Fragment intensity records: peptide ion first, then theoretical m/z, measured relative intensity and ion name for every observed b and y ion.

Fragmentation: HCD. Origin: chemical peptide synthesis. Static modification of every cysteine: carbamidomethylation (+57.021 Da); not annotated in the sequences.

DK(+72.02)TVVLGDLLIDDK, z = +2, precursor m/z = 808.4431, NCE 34
147.113 : 563 y1;
262.140 : 250 y2;
316.150 : 910 b2;
377.167 : 571 y3;
417.198 : 999 b3;
490.251 : 471 y4;
516.266 : 162 b4;
603.335 : 265 y5;
716.419 : 309 y6;
888.467 : 751 y8;
1001.551 : 774 y9;
1100.620 : 626 y10;
1199.688 : 220 y11;
1300.736 : 270 y12

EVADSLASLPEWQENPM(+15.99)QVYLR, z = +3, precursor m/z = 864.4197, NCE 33
175.119 : 468 y1;
229.118 : 248 b2;
288.203 : 200 y2;
300.155 : 106 b3;
415.182 : 60 b4;
451.266 : 599 y3;
461.744 : 459 y7 2+;
502.214 : 90 b5;
550.335 : 286 y4;
615.298 : 144 b6;
678.393 : 328 y5;
686.336 : 150 b7;
740.356 : 177 y11 2+;
773.368 : 74 b8;
804.877 : 43 y12 2+;
825.429 : 104 y6;
853.404 : 137 y13 2+;
886.452 : 110 b9;
922.482 : 999 y7;
1036.524 : 588 y8;
1165.567 : 487 y9;
1293.626 : 224 y10;
1479.705 : 78 y11;
1608.748 : 61 y12;
1705.800 : 114 y13

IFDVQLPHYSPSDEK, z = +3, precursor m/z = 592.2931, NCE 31
147.113 : 524 y1;
196.095 : 12 y3 2+;
261.160 : 253 b2;
276.155 : 423 y2;
288.137 : 30 y5 2+;
331.653 : 19 y6 2+;
376.187 : 156 b3;
475.255 : 57 b4;
478.214 : 67 y4;
481.714 : 200 y8 2+;
530.241 : 434 y9 2+;
575.267 : 325 y5;
586.783 : 13 y10 2+;
603.314 : 97 b5;
650.812 : 37 y11 2+;
662.299 : 224 y6;
700.346 : 386 y12 2+;
716.398 : 63 b6;
757.860 : 277 y13 2+;
813.451 : 13 b7;
825.362 : 188 y7;
831.394 : 327 y14 2+;
962.421 : 136 y8;
1059.474 : 999 y9;
1172.558 : 179 y10

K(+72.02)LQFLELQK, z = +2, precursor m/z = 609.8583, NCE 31
147.113 : 999 y1;
275.171 : 934 y2;
295.171 : 21 b4 2+;
314.207 : 305 b2;
388.255 : 773 y3;
442.266 : 178 b3;
453.258 : 16 y7 2+;
517.298 : 59 y4;
589.334 : 43 b4;
630.382 : 109 y5;
777.451 : 347 y6;
831.461 : 32 b6;
905.509 : 466 y7;
1018.593 : 132 y8

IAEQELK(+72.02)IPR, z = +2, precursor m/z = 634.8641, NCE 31
175.119 : 283 y1;
185.128 : 610 b2;
272.172 : 999 y2;
314.171 : 181 b3;
349.732 : 63 y5 2+;
385.256 : 421 y3;
442.230 : 51 b4;
478.282 : 52 y7 2+;
571.272 : 177 b5;
578.322 : 5 y9 2+;
585.372 : 417 y4;
684.356 : 45 b6;
698.456 : 559 y5;
827.499 : 582 y6;
955.557 : 386 y7;
997.556 : 9 b8;
1084.600 : 375 y8;
1155.637 : 288 y9

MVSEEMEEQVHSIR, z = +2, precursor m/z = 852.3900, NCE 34
175.119 : 527 y1;
231.116 : 421 b2;
288.203 : 126 y2;
318.148 : 184 b3;
375.235 : 628 y3;
447.191 : 57 b4;
512.294 : 663 y4;
564.777 : 60 y9 2+;
576.233 : 98 b5;
611.362 : 279 y5;
629.298 : 74 y10 2+;
737.336 : 159 y12 2+;
739.421 : 409 y6;
786.870 : 116 y13 2+;
836.316 : 62 b7;
868.464 : 616 y7;
997.506 : 688 y8;
1128.547 : 806 y9;
1257.589 : 516 y10;
1386.632 : 257 y11;
1473.664 : 999 y12;
1572.732 : 63 y13

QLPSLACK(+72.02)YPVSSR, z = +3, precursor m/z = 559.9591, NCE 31
175.119 : 400 y1;
242.150 : 108 b2;
262.151 : 31 y2;
273.156 : 87 y5 2+;
349.183 : 107 y3;
354.687 : 16 y6 2+;
448.251 : 85 y4;
454.745 : 3 y7 2+;
485.755 : 5 b8 2+;
534.761 : 5 y8 2+;
539.319 : 33 b5;
545.304 : 999 y5;
567.287 : 22 b9 2+;
610.356 : 48 b6;
708.367 : 220 y6;
708.863 : 15 b12 2+;
718.864 : 17 y12 2+;
770.387 : 7 b7;
775.406 : 5 y13 2+;
908.484 : 63 y7

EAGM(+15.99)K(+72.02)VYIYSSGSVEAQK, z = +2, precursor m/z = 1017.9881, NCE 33
147.113 : 151 y1;
258.108 : 115 b3;
275.171 : 92 y2;
346.208 : 290 y3;
405.144 : 84 b4;
475.251 : 355 y4;
574.320 : 143 y5;
605.260 : 148 b5;
659.305 : 63 b11 2+;
661.352 : 118 y6;
704.328 : 143 b6;
718.373 : 269 y7;
805.405 : 259 y8;
867.392 : 78 b7;
892.437 : 643 y9;
1055.500 : 999 y10;
1168.584 : 547 y11;
1331.648 : 957 y12;
1430.716 : 286 y13;
1630.832 : 134 y14

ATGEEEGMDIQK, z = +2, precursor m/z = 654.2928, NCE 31
147.113 : 999 y1;
230.114 : 60 b3;
275.171 : 456 y2;
359.156 : 88 b4;
388.255 : 54 y3;
488.199 : 22 b5;
503.282 : 114 y4;
539.740 : 10 y9 2+;
568.250 : 7 y10 2+;
634.323 : 61 y5;
691.344 : 83 y6;
805.303 : 3 b8;
820.387 : 54 y7;
920.330 : 12 b9;
949.430 : 130 y8;
1078.472 : 16 y9;
1135.494 : 67 y10

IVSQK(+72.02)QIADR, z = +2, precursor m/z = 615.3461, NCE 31
175.119 : 623 y1;
213.160 : 239 b2;
290.146 : 123 y2;
300.192 : 26 b3;
301.666 : 40 y5 2+;
361.183 : 96 y3;
401.725 : 48 y6 2+;
428.250 : 16 b4;
474.267 : 104 y4;
509.270 : 28 y8 2+;
528.290 : 11 b9 2+;
558.804 : 38 y9 2+;
602.326 : 280 y5;
628.366 : 36 b5;
802.442 : 268 y6;
930.500 : 97 y7;
1017.532 : 999 y8;
1116.601 : 66 y9